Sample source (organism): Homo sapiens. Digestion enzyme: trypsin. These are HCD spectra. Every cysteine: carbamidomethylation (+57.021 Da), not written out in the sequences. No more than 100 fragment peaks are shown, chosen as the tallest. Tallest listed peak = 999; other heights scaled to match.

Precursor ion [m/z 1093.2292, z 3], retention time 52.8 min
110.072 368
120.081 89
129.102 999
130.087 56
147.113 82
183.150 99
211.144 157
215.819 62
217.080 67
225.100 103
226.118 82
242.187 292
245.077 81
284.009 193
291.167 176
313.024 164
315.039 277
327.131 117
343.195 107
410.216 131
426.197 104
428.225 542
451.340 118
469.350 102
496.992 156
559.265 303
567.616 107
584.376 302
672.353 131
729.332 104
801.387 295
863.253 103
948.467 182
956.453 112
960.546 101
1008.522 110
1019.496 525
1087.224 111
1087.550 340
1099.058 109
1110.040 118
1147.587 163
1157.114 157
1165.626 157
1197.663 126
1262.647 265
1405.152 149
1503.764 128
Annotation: 110.07 [imm H] | 120.08 [imm F] | 129.10 [y(1)-H2O+] | 130.09 [y(1)-NH3+] | 147.11 [y(1)+] | 217.08 [internal DE-CO] | 225.10 [internal HS] | 242.19 [b(2)+] | 245.08 [internal DE] | 291.17 [y(3)+] | 343.20 [internal KVD] | 410.22 [y(4)-H2O+] | 428.23 [y(4)+] | 451.34 [b(4)-H2O+] | 469.35 [b(4)+] | 559.27 [y(5)+] | 584.38 [b(5)+] | 672.35 [y(6)+] | 801.39 [y(7)+] | 948.47 [y(8)+] | 1008.52 [b(17)++] | 1019.50 [y(9)+] | 1087.22 [p-NH3+++] | 1087.55 [p-NH3+++ iso1] | 1147.59 [y(10)+] | 1197.66 [b(10)+] | 1503.76 [y(13)+]
Peptide: KIKVDEFVTHNLSFDEINKAFELMHSGK isolated at M+1
Reliability: highly likely, 90%
Other candidates: none in contention
Monoisotopic mass: 3275.6649 Da | Taxon: Homo sapiens | Measured neutral mass: 3276.666 Da (M+1 peak)